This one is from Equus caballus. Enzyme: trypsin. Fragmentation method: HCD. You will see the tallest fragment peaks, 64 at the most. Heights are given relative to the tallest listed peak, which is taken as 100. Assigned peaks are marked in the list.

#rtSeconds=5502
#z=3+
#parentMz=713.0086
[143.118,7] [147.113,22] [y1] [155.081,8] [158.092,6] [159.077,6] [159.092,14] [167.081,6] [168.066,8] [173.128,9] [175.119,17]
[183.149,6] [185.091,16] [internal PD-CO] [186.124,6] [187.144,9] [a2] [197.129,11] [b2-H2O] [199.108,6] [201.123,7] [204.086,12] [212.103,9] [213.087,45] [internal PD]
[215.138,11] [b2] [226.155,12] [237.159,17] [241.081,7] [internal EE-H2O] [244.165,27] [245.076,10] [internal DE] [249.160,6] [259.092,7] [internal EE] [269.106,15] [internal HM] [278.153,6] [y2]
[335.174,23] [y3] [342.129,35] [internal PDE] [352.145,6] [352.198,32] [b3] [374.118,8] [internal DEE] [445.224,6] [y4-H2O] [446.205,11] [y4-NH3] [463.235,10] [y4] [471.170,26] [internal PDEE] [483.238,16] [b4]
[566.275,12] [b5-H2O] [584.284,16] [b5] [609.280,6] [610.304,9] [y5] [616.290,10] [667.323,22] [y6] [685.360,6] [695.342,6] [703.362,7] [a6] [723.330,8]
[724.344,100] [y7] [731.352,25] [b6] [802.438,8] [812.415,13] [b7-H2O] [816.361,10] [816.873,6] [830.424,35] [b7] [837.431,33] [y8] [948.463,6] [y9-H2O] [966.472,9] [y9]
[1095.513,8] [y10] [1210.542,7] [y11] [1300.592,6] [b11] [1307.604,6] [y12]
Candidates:
1. TIHMTFVPDEEIGGFQGMK (confidence 99%)
Chemical formula: C95H145N23O29S2
Calculated mass: 2136.0020 Da
Precursor mass error: +0.9 ppm
Explained intensity: 72%
Bond coverage: 17 of 18
Protein's organism: Equus caballus
Stretches of unproven order: T1-I2